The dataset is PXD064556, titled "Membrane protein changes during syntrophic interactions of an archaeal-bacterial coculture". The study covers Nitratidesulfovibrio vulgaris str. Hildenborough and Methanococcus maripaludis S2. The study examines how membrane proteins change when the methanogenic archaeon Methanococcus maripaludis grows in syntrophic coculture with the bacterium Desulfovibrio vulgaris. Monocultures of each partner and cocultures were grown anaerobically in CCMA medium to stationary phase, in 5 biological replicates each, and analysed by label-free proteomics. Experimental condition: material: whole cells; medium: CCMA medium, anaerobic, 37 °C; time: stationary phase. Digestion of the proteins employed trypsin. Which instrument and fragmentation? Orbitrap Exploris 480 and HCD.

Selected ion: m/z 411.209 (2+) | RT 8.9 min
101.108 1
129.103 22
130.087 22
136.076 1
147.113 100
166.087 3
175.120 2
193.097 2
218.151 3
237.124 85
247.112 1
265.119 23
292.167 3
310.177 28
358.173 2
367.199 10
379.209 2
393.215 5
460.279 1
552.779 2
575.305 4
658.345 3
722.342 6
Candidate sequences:
- VM(+15.99)DIEAK (0.99)
Modified residues: oxidation on M2; Molecular formula: C34H60N8O13S; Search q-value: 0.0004; Neutral mass: 820.403 Da; Residues the ladder does not order: I4-E5
Fragment matches: 101.108 is imm(K), 129.103 is y(1)-H2O, 130.087 is y(1)-NH3, 147.113 is y(1), 218.151 is y(2), 247.112 is b(2), 379.209 is precursor-CH4SO++, 460.279 is y(4), 575.305 is y(5), 658.345 is y(6)-CH4SO, 722.342 is y(6)